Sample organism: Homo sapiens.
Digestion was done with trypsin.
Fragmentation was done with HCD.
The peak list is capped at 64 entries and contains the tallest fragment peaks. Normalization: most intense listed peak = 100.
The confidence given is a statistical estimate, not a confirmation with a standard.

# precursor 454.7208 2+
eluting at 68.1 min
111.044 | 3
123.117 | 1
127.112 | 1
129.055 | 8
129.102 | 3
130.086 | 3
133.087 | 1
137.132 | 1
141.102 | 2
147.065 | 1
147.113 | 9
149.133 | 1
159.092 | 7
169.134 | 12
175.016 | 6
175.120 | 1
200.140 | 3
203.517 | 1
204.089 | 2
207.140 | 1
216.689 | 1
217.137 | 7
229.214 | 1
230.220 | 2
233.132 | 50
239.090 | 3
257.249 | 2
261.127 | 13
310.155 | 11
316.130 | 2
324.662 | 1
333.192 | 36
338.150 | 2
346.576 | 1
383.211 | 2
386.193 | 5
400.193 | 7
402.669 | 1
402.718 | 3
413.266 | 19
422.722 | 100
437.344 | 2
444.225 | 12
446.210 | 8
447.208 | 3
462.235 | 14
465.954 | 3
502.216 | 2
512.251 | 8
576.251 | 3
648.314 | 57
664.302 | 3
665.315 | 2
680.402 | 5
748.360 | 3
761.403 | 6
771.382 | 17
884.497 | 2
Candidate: M(+15.99)IWEWK [very strong, 99%]
Mods: oxidation on M1
Precursor mass error: +0.9 ppm
Share of listed intensity explained: 69%
Measured neutral mass: 907.427 Da
Ions assigned: 129.102 [y1-H2O] | 130.086 [y1-NH3] | 147.113 [y1] | 159.092 [W immonium] | 233.132 [a2] | 261.127 [b2] | 316.130 [internal-WE] | 324.662 [y4++] | 333.192 [y2] | 383.211 [b3-CH4SO] | 422.722 [parent-CH4SO++] | 444.225 [y3-H2O] | 446.210 [parent-NH3++] | 447.208 [b3] | 462.235 [y3] | 512.251 [b4-CH4SO] | 576.251 [b4] | 648.314 [y4] | 761.403 [y5]